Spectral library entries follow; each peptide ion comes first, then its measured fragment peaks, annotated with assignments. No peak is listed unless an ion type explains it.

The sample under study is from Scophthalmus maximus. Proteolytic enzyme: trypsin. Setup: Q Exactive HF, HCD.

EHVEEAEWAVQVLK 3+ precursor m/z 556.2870
mass_to_charge=110.071, I=105, ann=immonium H
mass_to_charge=129.102, I=128, ann=y1-H2O
mass_to_charge=130.086, I=114, ann=y1-NH3
mass_to_charge=143.118, I=78, ann=int. AV-CO
mass_to_charge=147.113, I=204, ann=y1
mass_to_charge=159.092, I=1000, ann=immonium W
mass_to_charge=171.113, I=67, ann=int. AV
mass_to_charge=201.087, I=70, ann=int. EA
mass_to_charge=228.135, I=106, ann=int. VQ
mass_to_charge=249.099, I=56, ann=b2-H2O
mass_to_charge=260.197, I=121, ann=y2
mass_to_charge=267.109, I=175, ann=b2
mass_to_charge=299.172, I=107, ann=int. AVQ
mass_to_charge=327.204, I=58, ann=int. VQV
mass_to_charge=348.165, I=43, ann=b3-H2O
mass_to_charge=359.263, I=91, ann=y3
mass_to_charge=366.178, I=151, ann=b3
mass_to_charge=398.241, I=72, ann=int. AVQV
mass_to_charge=413.745, I=188, ann=y7-NH3++
mass_to_charge=470.299, I=55, ann=y4-NH3
mass_to_charge=477.212, I=67, ann=b4-H2O
mass_to_charge=487.325, I=161, ann=y4
mass_to_charge=495.219, I=94, ann=b4
mass_to_charge=586.393, I=373, ann=y5
mass_to_charge=606.251, I=75, ann=b5-H2O
mass_to_charge=624.263, I=228, ann=b5
mass_to_charge=657.430, I=596, ann=y6
mass_to_charge=667.305, I=57, ann=a6
mass_to_charge=677.294, I=72, ann=b6-H2O
mass_to_charge=695.296, I=345, ann=b6
mass_to_charge=824.342, I=459, ann=b7
mass_to_charge=843.509, I=318, ann=y7
mass_to_charge=972.551, I=41, ann=y8
mass_to_charge=1010.423, I=81, ann=b8
mass_to_charge=1081.463, I=60, ann=b9
Estimated probability: 99%

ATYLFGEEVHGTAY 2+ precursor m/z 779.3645
mass_to_charge=110.071, I=180, ann=immonium H
mass_to_charge=120.081, I=113, ann=immonium F
mass_to_charge=136.076, I=1000, ann=immonium Y
mass_to_charge=145.098, I=82, ann=a2
mass_to_charge=155.082, I=48, ann=b2-H2O
mass_to_charge=173.092, I=119, ann=b2
mass_to_charge=182.081, I=77, ann=y1
mass_to_charge=249.160, I=194, ann=int. YL-CO
mass_to_charge=253.121, I=57, ann=y2
mass_to_charge=265.119, I=66, ann=int. TY
mass_to_charge=277.155, I=98, ann=int. YL
mass_to_charge=318.145, I=685, ann=b3-H2O
mass_to_charge=336.156, I=246, ann=b3
mass_to_charge=378.203, I=43, ann=int. TYL
mass_to_charge=421.245, I=114, ann=a4
mass_to_charge=449.242, I=151, ann=b4
mass_to_charge=548.245, I=279, ann=y5
mass_to_charge=578.298, I=41, ann=b5-H2O
mass_to_charge=647.317, I=78, ann=y6
mass_to_charge=776.358, I=51, ann=y7
mass_to_charge=905.416, I=57, ann=y8
mass_to_charge=944.417, I=59, ann=y9-H2O
mass_to_charge=962.421, I=545, ann=y9
mass_to_charge=1091.492, I=55, ann=y10-H2O
mass_to_charge=1109.491, I=594, ann=y10
mass_to_charge=1204.561, I=46, ann=b11
mass_to_charge=1222.568, I=154, ann=y11
mass_to_charge=1385.652, I=65, ann=y12
Estimated probability: 99%

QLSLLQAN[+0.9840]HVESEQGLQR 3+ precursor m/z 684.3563
mass_to_charge=110.071, I=603, ann=immonium H
mass_to_charge=173.129, I=120, ann=int. LS-CO
mass_to_charge=175.119, I=154, ann=y1
mass_to_charge=201.124, I=90, ann=int. LS
mass_to_charge=214.155, I=514, ann=a2
mass_to_charge=224.139, I=83, ann=b2-H2O
mass_to_charge=225.124, I=120, ann=b2-NH3
mass_to_charge=242.150, I=249, ann=b2
mass_to_charge=312.157, I=100, ann=b3-NH3
mass_to_charge=425.240, I=145, ann=b4-NH3
mass_to_charge=494.767, I=217, ann=b9-H2O++
mass_to_charge=544.294, I=87, ann=b10-H2O++
mass_to_charge=591.797, I=190, ann=y10++
mass_to_charge=608.819, I=81, ann=b11-H2O++
mass_to_charge=649.311, I=107, ann=y11++
mass_to_charge=649.813, I=167, ann=y11++ isotope
mass_to_charge=678.353, I=1000, ann=precursor-H2O+++
mass_to_charge=730.380, I=88, ann=y6
mass_to_charge=739.859, I=208, ann=y13-H2O++
mass_to_charge=740.348, I=551, ann=y13-NH3++
mass_to_charge=748.862, I=389, ann=y13++
mass_to_charge=805.397, I=781, ann=y14++
mass_to_charge=817.418, I=251, ann=y7
mass_to_charge=851.463, I=101, ann=b8-H2O
mass_to_charge=861.947, I=160, ann=y15++
mass_to_charge=896.458, I=93, ann=y16-H2O++
mass_to_charge=905.460, I=858, ann=y16++
mass_to_charge=946.458, I=564, ann=y8
mass_to_charge=1182.589, I=79, ann=y10
Estimated probability: 98%